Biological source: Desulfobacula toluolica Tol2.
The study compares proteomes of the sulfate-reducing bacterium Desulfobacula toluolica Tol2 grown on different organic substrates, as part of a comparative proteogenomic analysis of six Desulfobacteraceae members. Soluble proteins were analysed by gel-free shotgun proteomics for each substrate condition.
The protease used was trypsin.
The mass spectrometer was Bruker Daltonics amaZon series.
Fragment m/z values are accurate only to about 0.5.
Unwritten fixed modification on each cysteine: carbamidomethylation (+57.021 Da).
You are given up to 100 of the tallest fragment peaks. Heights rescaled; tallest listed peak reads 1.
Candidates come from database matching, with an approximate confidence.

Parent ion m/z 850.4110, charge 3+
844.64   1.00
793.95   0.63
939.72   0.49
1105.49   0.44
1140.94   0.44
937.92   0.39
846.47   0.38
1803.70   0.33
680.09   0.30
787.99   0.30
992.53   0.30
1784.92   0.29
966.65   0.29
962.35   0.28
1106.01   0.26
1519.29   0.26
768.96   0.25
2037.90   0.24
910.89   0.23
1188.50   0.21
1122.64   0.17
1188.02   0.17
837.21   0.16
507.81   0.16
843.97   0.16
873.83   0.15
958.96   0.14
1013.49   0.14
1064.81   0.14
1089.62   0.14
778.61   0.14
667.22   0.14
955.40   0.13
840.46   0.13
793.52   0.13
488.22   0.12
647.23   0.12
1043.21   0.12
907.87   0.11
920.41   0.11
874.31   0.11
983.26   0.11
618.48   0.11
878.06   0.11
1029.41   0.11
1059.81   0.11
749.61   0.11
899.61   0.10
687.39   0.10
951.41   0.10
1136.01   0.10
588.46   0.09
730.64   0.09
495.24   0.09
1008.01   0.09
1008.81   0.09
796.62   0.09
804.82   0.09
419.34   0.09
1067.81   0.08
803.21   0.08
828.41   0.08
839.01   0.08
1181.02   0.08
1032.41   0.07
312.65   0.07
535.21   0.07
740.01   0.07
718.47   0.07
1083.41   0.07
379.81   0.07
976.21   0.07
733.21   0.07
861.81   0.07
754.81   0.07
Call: GIVAGNYALDDQRYPLWEAIER
Estimated confidence: secure, 98%
Could also be: none close
Calculated mass: 2548.2710 Da
Error: -23.5 ppm
Bonds covered: 12 of 21
Observed mass: 2548.211 Da
Interpreted peaks: [(488.22, "y4"), (803.21, "y6"), (1013.49, "y8"), (1803.70, "y14"), (937.92, "y15²⁺"), (2037.90, "y16"), (680.09, "y16³⁺"), (1105.49, "y18²⁺"), (1140.94, "y19²⁺"), (793.95, "y20³⁺"), (1089.62, "b11"), (687.39, "b13²⁺"), (768.96, "b14²⁺"), (873.83, "b16²⁺"), (1188.50, "b21²⁺"), (754.81, "y19-H2O³⁺"), (1181.02, "y20-H2O²⁺"), (495.24, "b6-NH3"), (787.99, "y20-H2O³⁺ or y12²⁺"), (844.64, "precursor-H2O³⁺")]